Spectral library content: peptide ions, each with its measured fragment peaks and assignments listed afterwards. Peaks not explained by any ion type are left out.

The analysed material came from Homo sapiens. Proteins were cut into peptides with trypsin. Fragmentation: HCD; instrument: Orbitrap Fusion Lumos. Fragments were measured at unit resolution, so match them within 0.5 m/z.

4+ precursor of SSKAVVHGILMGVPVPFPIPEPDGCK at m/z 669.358
  m_z 120.0; h 0.20; label immonium F
  m_z 175.0; h 0.14; label b2
  m_z 519.2; h 0.33; label y5
  m_z 555.2; h 0.14; label b6-NH3
  m_z 572.2; h 0.17; label b6
  m_z 591.1; h 0.58; label b12²⁺
  m_z 640.6; h 0.95; label b13²⁺
  m_z 688.9; h 0.32; label b14²⁺
  m_z 738.5; h 0.47; label b15²⁺
  m_z 745.3; h 1.00; label y7
  m_z 746.2; h 0.41; label y7 13C
  m_z 861.5; h 0.16; label b9-H2O
  m_z 955.4; h 0.60; label y9
  m_z 956.4; h 0.34; label y9 13C
  m_z 1102.5; h 0.14; label y10
  m_z 1199.5; h 0.28; label y11
  m_z 1280.6; h 0.14; label y12-H2O
Probability correct: 0.99